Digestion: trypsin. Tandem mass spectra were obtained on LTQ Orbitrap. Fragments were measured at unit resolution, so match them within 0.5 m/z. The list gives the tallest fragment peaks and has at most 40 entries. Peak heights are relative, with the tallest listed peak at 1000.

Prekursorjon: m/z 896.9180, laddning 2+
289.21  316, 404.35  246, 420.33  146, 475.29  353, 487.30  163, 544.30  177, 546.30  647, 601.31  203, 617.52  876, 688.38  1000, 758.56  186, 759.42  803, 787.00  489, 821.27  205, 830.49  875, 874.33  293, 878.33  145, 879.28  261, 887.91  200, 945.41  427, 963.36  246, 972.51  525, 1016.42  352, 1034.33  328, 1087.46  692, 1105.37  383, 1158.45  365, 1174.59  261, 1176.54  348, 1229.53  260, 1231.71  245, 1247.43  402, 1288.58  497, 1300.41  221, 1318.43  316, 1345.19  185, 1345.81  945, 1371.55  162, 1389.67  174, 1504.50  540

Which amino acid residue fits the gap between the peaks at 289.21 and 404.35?
Peak-to-peak difference 115.14; matches aspartate (D), residue mass 115.03.

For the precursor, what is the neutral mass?
The neutral mass is 1791.821 Da, from (m/z − 1.00728) × 2.

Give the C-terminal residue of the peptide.
Arginine, R.

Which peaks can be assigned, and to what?
mz,ion
289.21,y3 +GGR
404.35,y4 +D
475.29,y5 +A
546.30,y6 +A
617.52,y7 +A
688.38,y8 +A
759.42,y9 +A
830.49,y10 +A
972.51,y12 +AA
787.00,y19^2
821.27,b9
963.36,b11 +AA
1176.54,b14 +AAA
1389.67,b17 +AAA
874.33,b10-H2O
945.41,b11-H2O
544.30,b13-H2O^2
1229.53,b15-H2O
1371.55,b17-H2O
887.91,prec-H2O^2

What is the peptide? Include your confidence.
YGRGGDSGAAAAAAAAADGGR (confidence 99%)

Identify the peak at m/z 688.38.
That's y8 at m/z 688.38, in other words the last 8 residues (AAAADGGR), charge 1+.

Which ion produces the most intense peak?
m/z: 688.38 | Ion: y8 | Description: the last 8 residues (AAAADGGR), charge 1+

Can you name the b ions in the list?
b9, b11, b14 and b17.

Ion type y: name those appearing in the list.
y3, y4, y5, y6, y7, y8, y9, y10, y12 and y19.